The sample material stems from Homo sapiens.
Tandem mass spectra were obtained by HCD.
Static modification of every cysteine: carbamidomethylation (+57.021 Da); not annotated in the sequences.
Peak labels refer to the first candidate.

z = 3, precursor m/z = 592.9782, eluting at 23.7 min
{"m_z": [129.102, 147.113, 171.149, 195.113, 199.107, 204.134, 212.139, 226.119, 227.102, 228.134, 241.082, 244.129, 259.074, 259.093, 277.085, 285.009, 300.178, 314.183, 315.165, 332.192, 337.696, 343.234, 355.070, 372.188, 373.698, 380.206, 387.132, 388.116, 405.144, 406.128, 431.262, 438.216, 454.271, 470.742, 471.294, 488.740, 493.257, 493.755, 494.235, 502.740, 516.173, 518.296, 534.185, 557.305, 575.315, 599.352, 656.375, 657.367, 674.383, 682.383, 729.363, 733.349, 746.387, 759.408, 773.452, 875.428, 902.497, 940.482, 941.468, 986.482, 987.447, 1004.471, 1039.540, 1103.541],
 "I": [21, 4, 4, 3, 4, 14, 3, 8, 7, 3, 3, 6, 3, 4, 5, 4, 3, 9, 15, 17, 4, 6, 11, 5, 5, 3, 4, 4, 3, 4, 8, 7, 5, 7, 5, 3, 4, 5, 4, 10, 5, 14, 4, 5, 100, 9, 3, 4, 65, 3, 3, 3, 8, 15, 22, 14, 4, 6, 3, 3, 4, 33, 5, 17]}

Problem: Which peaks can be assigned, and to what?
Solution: 147.113 y1 +K; 204.134 y2 +G; 332.192 y3 +Q; 431.262 y4 +V; 518.296 y5 +S; 575.315 y6 +G; 674.383 y7 +V; 337.696 y7++; 773.452 y8 +V; 902.497 y9 +E; 343.234 b3 +KTL; 471.294 b4 +Q; 599.352 b5 +Q; 300.178 b5++; 746.387 b6 +M[+15.9949]; 373.698 b6++; 875.428 b7 +E; 438.216 b7++; 1004.471 b8 +E; 502.740 b8++; 1103.541 b9 +V; 129.102 y1-H2O; 314.183 y3-H2O; 315.165 y3-NH3; 557.305 y6-H2O; 656.375 y7-H2O; 212.139 b2-H2O; 454.271 b4-NH3; 729.363 b6-NH3; 987.447 b8-NH3; 1039.540 b9-CH4SO; 226.119 int. VGS-H2O; 228.134 int. VQ; 241.082 int. EE-H2O; 244.129 int. VGS; 259.074 int. M[+15.9949]E-H2O; 259.093 int. EE; 277.085 int. M[+15.9949]E; 372.188 int. GSVQ; 387.132 int. QM[+15.9949]E-H2O; 388.116 int. M[+15.9949]EE-H2O; 405.144 int. QM[+15.9949]E; 406.128 int. M[+15.9949]EE; 534.185 int. QM[+15.9949]EE

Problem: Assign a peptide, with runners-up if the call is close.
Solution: {"KTLQQM[+15.9949]EEVVGSVQGK": "99%"}

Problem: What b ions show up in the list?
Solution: b3, b4, b5, b6, b7, b8 and b9.